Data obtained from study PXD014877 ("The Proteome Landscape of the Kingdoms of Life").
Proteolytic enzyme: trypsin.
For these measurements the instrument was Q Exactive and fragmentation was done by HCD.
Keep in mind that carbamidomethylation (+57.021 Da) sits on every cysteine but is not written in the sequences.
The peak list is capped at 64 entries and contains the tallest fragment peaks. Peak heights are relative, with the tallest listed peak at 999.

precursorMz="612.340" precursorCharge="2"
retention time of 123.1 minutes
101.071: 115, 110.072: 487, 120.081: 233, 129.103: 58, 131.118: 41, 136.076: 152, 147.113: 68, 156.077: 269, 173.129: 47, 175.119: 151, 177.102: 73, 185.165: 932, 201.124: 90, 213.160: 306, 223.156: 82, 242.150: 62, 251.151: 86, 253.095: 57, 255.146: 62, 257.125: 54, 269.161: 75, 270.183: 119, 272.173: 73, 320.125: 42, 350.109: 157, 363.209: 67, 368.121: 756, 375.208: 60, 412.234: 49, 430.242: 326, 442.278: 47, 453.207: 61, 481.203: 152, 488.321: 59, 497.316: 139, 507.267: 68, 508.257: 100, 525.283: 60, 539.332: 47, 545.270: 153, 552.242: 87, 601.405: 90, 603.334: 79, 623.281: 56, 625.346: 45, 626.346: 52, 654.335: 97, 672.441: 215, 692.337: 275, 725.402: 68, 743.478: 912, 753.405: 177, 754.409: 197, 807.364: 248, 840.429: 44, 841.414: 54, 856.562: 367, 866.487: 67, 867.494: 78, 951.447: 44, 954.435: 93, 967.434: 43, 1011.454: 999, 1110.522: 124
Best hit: DDHIAALLTVR
Assignment confidence: 99%
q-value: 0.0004
Assignments:
175.119: y1 +R
488.321: y4 +LTV
601.405: y5 +L
672.441: y6 +A
743.478: y7 +A
856.562: y8 +I
497.316: y9^2 +H
368.121: b3 +DDH
481.203: b4 +I
552.242: b5 +A
623.281: b6 +A
525.283: b10^2
350.109: b3-18
453.207: a4
603.334: precursor-18^2
110.072: imm H